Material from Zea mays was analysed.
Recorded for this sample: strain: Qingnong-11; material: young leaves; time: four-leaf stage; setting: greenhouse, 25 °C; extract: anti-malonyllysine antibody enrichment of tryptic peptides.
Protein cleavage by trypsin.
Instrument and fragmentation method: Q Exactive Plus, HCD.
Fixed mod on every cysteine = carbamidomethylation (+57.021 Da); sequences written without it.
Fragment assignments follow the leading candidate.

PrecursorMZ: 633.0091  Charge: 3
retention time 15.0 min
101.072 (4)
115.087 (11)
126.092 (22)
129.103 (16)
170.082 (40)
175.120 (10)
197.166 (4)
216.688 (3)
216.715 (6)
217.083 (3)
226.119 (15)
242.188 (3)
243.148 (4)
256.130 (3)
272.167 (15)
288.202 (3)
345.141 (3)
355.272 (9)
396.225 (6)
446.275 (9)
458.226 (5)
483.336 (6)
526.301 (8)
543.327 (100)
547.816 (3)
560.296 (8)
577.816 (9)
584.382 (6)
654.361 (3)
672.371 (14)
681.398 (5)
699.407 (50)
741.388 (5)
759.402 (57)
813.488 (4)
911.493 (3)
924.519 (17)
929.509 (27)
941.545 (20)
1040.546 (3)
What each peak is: {"101.072": "immonium Q", "175.120": "y1", "217.083": "internal-TD", "226.119": "internal-PQ", "242.188": "b2", "256.130": "internal-PGT", "272.167": "y5²⁺", "288.202": "y2", "345.141": "internal-GATD", "355.272": "b3", "446.275": "y4", "483.336": "b5", "526.301": "y5-NH3", "543.327": "y5", "584.382": "b6", "654.361": "y6-H2O", "672.371": "y6", "681.398": "b7-H2O", "699.407": "b7", "741.388": "y7-H2O", "759.402": "y7", "924.519": "b9"}
Putative peptide: KLIGATDPQK[+86.0004]SEPGTIR (confidence 0.99)
Mods: malonylation on K10
Molecular formula: C81H137N23O29
Precursor mass error: +5.4 ppm
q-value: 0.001
Neutral mass: 1896.005 Da
Order not fixed by the main ion series: K1-L2, G4-A5, P8-Q9, G14-T15